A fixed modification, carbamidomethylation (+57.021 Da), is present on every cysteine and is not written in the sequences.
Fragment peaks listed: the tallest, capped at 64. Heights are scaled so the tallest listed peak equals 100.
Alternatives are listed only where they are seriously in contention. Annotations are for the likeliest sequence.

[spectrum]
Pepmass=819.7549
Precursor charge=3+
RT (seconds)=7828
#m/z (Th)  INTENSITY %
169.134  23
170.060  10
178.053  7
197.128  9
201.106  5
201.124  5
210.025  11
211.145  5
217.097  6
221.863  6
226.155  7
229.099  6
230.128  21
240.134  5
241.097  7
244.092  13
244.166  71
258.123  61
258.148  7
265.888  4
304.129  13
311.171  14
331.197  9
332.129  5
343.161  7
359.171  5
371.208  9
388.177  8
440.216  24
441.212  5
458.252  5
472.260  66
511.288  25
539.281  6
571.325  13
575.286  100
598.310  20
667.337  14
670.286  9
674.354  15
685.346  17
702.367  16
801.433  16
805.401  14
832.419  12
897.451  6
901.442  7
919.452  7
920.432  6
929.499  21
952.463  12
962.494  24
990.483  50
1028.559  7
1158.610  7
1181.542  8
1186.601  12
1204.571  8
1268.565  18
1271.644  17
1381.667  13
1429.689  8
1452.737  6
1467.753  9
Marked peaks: [(244.17, "y2 +PK"), (472.26, "y4 +PM"), (571.33, "y5 +V"), (702.37, "y6 +M"), (801.43, "y7 +V"), (929.50, "y8 +Q"), (1028.56, "y9 +V"), (1271.64, "y11 +NE"), (1467.75, "y13 +PV"), (388.18, "b3 +RCA"), (598.31, "b5 +PL"), (685.35, "b6 +S"), (832.42, "b7 +F"), (919.45, "b8 +S"), (990.48, "b9 +A"), (1186.60, "b11 +PV"), (1429.69, "b13 +NE"), (226.16, "y2-H2O"), (667.34, "b6-H2O"), (901.44, "b8-H2O"), (962.49, "a9"), (1158.61, "a11"), (311.17, "int(PVN)"), (343.16, "int(VNE)"), (440.22, "int(PVNE)"), (539.28, "int(PVNEV)")]
Best candidate: RCAPLSFSAPVNEVQVMVPMPK
Assignment confidence: high
Also possible: none close
Chemical formula: C108H177N29O30S3 | Precursor error: +2.1 ppm | Matched intensity: 49% | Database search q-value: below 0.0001 | From protein: DUF4139 domain-containing protein (LtaPh_2922300, A0A640KLL7) | Protein's organism: Leishmania tarentolae | Neutral mass: 2456.243 Da

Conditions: The study's record names Leishmania tarentolae and Trypanosoma cruzi cruzi. The proteins had been digested by trypsin. For these measurements the instrument was Q Exactive and fragmentation was done by HCD.